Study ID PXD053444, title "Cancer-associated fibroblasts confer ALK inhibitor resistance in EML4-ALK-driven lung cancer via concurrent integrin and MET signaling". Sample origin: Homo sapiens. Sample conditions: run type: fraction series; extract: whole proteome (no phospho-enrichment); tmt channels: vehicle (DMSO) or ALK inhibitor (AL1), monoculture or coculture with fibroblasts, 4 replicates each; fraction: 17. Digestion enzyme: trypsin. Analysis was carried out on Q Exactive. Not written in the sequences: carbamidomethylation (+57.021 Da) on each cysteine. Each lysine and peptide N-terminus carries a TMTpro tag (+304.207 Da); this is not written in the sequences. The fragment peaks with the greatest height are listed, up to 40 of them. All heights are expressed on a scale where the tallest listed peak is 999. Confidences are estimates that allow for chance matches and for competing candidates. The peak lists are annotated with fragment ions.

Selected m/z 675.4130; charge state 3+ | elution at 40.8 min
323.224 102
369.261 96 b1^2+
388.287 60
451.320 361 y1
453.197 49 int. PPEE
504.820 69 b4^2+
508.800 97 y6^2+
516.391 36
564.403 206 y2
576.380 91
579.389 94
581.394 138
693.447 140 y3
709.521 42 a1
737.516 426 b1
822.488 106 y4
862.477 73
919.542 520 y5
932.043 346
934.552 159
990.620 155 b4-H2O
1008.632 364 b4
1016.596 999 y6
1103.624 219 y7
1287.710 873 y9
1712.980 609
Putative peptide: KPSSPPEELK
Est. probability: 0.99
Monoisotopic mass: 2023.2135 Da; Mass error: +1.8 ppm; Share of listed intensity explained: 73%; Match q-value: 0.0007; Source protein: Urokinase-type plasminogen activator (PLAU, P00749); Order taken from the database: P2-S3